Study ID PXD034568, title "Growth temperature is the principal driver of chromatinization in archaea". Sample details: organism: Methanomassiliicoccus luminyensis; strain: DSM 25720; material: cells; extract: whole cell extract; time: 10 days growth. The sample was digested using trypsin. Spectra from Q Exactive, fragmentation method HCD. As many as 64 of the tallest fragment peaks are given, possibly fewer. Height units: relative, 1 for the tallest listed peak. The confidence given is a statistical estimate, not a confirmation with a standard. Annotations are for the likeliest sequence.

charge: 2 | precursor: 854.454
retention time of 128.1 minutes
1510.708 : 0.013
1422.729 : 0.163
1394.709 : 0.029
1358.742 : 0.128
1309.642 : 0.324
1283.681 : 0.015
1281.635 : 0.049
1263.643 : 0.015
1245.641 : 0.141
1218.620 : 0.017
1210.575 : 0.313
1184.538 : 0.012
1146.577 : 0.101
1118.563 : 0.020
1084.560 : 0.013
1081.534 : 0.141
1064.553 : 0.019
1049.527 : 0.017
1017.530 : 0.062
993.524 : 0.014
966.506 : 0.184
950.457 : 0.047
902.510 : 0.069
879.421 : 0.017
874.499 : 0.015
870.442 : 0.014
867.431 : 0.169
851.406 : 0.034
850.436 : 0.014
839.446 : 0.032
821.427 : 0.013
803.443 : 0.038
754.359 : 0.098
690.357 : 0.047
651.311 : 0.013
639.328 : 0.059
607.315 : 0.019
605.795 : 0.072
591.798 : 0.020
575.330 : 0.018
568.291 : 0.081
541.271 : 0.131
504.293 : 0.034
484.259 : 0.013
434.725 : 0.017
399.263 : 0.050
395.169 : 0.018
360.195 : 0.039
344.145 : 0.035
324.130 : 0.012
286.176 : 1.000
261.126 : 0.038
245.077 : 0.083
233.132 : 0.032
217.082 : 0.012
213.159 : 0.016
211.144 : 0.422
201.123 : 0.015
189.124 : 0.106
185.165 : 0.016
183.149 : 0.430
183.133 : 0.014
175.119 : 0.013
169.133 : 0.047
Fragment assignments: y3 at 286.176 | int IP-CO at 183.149 | int IP at 211.144 | b12 at 1309.642 | b11 at 1210.575 | b9 at 966.506 | b8 at 867.431 | b13 at 1422.729 | b12-CH4SO at 1245.641 | b10 at 1081.534 | b10^2 at 541.271 | y2 at 189.124 | b11-CH4SO at 1146.577 | b7 at 754.359 | int DE at 245.077 | b5 at 568.291 | b11^2 at 605.795 | b9-CH4SO at 902.510 | b10-CH4SO at 1017.530 | b6 at 639.328 | y4 at 399.263 | b7-CH4SO at 690.357 | b3 at 360.195 | b8-CH4SO at 803.443 | b2 at 261.126 | int VDE at 344.145 | b5-CH4SO at 504.293 | a8 at 839.446 | a2 at 233.132 | b6-CH4SO at 575.330 | int AHAD at 395.169 | int IV at 213.159 | int IV-CO at 185.165 | int HAD at 324.130 | int DE-CO at 217.082
Top hit: M[Oxidation]IVAHADLVDEVIPLG - confident, 99%
Mods: oxidation on M1 | Monoisotopic mass: 1706.8913 Da | Order not fixed by the main ion series: M1-I2, A4-H5, L15-G16